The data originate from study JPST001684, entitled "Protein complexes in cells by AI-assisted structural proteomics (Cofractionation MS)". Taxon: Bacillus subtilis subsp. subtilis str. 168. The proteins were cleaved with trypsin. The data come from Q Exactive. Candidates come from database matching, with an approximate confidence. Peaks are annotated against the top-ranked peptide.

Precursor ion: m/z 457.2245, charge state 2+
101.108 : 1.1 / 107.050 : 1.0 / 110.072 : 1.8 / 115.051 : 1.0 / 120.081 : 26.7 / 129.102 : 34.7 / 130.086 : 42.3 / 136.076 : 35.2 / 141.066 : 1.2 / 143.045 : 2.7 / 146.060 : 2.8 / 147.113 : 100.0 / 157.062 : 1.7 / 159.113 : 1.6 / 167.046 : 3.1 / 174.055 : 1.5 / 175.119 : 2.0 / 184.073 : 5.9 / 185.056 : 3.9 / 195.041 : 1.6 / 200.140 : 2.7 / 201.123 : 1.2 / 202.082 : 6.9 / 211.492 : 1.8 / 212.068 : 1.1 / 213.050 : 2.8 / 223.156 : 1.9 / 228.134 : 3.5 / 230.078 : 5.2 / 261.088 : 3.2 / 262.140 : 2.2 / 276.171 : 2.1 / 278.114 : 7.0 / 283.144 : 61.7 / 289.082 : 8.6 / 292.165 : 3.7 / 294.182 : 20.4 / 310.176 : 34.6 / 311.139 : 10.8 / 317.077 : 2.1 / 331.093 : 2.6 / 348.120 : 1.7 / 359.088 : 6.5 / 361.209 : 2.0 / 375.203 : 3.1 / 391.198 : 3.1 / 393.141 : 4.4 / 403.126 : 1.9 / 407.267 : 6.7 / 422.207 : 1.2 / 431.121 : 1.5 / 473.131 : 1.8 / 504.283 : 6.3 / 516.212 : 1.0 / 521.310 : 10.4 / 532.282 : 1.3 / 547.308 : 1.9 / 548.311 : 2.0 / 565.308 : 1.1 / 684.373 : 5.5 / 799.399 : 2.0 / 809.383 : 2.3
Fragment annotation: [(147.113, "y1+"), (294.182, "y2+"), (407.267, "y3+"), (521.310, "y4+"), (684.373, "y5+"), (799.399, "y6+"), (230.078, "b2+"), (393.141, "b3+"), (129.102, "y1-H2O+"), (130.086, "y1-NH3+"), (276.171, "y2-H2O+"), (504.283, "y4-NH3+"), (391.198, "y6-H2O++"), (212.068, "b2-H2O+"), (213.050, "b2-NH3+"), (202.082, "a2+"), (200.140, "NL-CO internal"), (228.134, "NL internal"), (278.114, "YN internal"), (375.203, "NLF internal"), (101.108, "imm K"), (120.081, "imm F"), (136.076, "imm Y")]
Top candidate: NDYNLFK (99%)
Elemental formula: C42H60N10O13
Mass error: +0.3 ppm
Backbone bonds with an ion: 6 of 6
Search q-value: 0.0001
Source protein: Glutamate synthase [NADPH] large chain (gltA, P39812)
Precursor neutral mass: 912.434 Da